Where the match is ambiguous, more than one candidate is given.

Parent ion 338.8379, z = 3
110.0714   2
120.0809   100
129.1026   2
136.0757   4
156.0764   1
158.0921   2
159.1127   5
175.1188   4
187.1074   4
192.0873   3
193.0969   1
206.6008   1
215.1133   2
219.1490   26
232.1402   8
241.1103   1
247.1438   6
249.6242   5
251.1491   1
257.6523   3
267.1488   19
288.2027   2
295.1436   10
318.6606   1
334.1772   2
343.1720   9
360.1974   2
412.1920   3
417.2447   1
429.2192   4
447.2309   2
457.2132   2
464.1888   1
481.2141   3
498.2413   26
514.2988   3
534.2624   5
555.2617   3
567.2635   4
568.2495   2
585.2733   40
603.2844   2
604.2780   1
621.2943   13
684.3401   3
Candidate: FFVSSSQGR - very high, 99%
Mass error: -1.2 ppm | Share of listed intensity explained: 65% | Backbone bonds with an ion: 7 of 8 | Stretches of unproven order: none
Identified fragments: 175.1188 -> y1 | 232.1402 -> y2 | 360.1974 -> y3 | 447.2309 -> y4 | 534.2624 -> y5 | 621.2943 -> y6 | 295.1436 -> b2 | 158.0921 -> y1-NH3 | 215.1133 -> y2-NH3 | 343.1720 -> y3-NH3 | 429.2192 -> y4-H2O | 603.2844 -> y6-H2O | 267.1488 -> a2 | 159.1127 -> VS-CO internal | 187.1074 -> VS internal | 219.1490 -> FV-CO internal | 247.1438 -> FV internal | 334.1772 -> FVS internal | 120.0809 -> imm. F

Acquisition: Origin (species): Homo sapiens. Cleaved with trypsin. The method of fragmentation was HCD.